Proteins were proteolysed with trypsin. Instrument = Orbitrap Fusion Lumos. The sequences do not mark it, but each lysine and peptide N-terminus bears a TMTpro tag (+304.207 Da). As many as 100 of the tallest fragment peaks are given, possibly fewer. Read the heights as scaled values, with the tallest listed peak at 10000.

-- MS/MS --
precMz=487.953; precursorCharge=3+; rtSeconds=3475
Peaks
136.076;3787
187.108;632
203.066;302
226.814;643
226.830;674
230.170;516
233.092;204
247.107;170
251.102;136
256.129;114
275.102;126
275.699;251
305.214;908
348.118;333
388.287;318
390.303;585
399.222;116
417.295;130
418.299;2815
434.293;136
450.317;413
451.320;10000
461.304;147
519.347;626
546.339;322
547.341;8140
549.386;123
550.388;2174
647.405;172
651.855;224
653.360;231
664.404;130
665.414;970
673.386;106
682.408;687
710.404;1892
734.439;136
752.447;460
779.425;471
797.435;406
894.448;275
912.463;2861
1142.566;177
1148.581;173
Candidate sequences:
1. LEYSDVK - 99%
PTMs: only the fixed ones; Formula: C54[13C]14H110N10[15N]4O20; Calculated monoisotopic mass: 1460.8372 Da; Explained intensity: 87%; Bond coverage: 6 of 6; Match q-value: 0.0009; Measured neutral mass: 1460.837 Da
Fragment assignments:
451.320: y1
547.341: b2
136.076: immonium Y
912.463: b5
418.299: b1
550.388: y2
710.404: b3
665.414: y3
305.214: intact tag
682.408: a3
519.347: a2
390.303: a1
779.425: b4-H2O
752.447: y4
797.435: b4
203.066: internal SD
894.448: b5-H2O
275.699: y2++
233.092: internal YS-H2O
647.405: y3-H2O
251.102: internal YS
434.293: y1-NH3
734.439: y4-H2O